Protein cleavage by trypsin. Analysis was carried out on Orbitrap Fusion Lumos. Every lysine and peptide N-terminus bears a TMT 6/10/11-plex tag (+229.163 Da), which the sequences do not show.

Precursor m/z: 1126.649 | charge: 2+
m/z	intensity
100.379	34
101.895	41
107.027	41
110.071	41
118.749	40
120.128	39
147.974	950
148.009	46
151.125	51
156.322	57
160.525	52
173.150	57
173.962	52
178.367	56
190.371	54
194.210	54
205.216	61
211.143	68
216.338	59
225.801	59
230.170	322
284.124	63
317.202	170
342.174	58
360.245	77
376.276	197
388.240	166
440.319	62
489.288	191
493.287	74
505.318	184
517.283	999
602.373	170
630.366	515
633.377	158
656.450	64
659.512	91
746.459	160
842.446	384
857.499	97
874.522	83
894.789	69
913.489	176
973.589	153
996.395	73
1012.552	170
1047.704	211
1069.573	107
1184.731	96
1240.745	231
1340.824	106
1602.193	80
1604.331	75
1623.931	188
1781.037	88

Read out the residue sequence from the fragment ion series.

Precursor neutral mass is 2251.283 Da (m/z 1126.649, charge state 2+).

Reading from the C-terminal end, the y series starts at water plus a proton (19.018):
y1 376.276: +357.258 = K(+229.16)
y2 505.318: +129.042 = E
y3 633.377: +128.059 = Q
y4 746.459: +113.082 = L/I
y5 874.522: +128.063 = Q
y6 973.589: +99.067 = V
y 1240.745: +267.156 = an open gap
Taking the last y ion from MH+ leaves 1011.55 = an open gap

b fragments, read from the N-terminus, starting with one proton (1.007):
b1 317.202: +316.195 = S with the terminal +229.16
b2 388.240: +71.038 = A
b3 517.283: +129.043 = E
b4 630.366: +113.083 = L/I
b6 842.446: +212.080 = a gap consistent with D + P
b7 913.489: +71.043 = A
b8 1012.552: +99.063 = V
b9 1069.573: +57.021 = G

Between the cleavages of b 1069.573 and y 973.589, by the precursor mass: 210.14 = a gap consistent with L/I + P

That gives SAEL<gap 212.080>AVG<gap 210.14>VQLQEK; these steps do not settle the rest. L stands for leucine or isoleucine, which have the same mass.

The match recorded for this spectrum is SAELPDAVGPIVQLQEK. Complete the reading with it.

212.080: PD, 212.080 by calculation
210.14: PI, 210.137 by calculation
The peptide's calculated mass is 2251.283 Da.

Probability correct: 99%
Fragment assignments: 211.143 = internal LP, 230.170 = cleaved tag, 284.124 = internal PDA, 317.202 = b(1), 360.245 = a(2), 376.276 = y(1), 388.240 = b(2), 489.288 = a(3), 505.318 = y(2), 517.283 = b(3), 602.373 = a(4), 630.366 = b(4), 633.377 = y(3), 746.459 = y(4), 842.446 = b(6), 857.499 = y(5)-NH3, 874.522 = y(5), 913.489 = b(7), 973.589 = y(6), 1012.552 = b(8), 1069.573 = b(9), 1240.745 = y(9)